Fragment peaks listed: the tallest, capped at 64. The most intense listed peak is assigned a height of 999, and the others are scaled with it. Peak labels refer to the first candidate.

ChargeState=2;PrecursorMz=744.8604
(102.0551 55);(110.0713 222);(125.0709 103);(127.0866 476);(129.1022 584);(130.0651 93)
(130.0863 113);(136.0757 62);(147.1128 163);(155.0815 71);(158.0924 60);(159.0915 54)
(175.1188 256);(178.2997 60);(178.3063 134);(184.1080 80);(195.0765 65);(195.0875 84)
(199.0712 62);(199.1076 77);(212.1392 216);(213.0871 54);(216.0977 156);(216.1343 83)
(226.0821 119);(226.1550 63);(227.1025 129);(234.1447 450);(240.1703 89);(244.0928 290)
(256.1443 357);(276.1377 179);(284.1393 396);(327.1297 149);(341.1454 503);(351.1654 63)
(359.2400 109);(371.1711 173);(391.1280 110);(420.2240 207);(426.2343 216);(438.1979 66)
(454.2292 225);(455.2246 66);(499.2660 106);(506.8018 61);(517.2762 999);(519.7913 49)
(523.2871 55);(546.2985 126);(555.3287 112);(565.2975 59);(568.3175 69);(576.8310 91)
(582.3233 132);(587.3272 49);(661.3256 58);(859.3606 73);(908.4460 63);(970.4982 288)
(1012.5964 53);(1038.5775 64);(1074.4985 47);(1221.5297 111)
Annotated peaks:
147.11 → y1
234.14 → y2
420.22 → y3
517.28 → y4
970.50 → y8
244.09 → b2
391.13 → b3
859.36 → b7
129.10 → y1-H2O
130.09 → y1-NH3
216.13 → y2-H2O
499.27 → y4-H2O
226.08 → b2-H2O
327.13 → b3-CH4SO
455.22 → b4-CH4SO
908.45 → b8-CH4SO
216.10 → a2
341.15 → internal PEN
371.17 → internal PWS
454.23 → internal PENI
102.06 → E immonium
159.09 → W immonium
Peptide: NEM(ox)KPENIPWSK
Match confidence: secure, 99%
Modified residues: oxidation on M3 | Precursor mass error: -1.1 ppm | Bond coverage: 8 of 11 | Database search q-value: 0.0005 | Measured neutral mass: 1487.706 Da | Residues the ladder does not order: N1-E2, P5-N7

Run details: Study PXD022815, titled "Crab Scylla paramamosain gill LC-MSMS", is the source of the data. The biological material was derived from Scylla paramamosain. The protein sample was treated with trypsin for digestion. Measured on Orbitrap Fusion Lumos (HCD).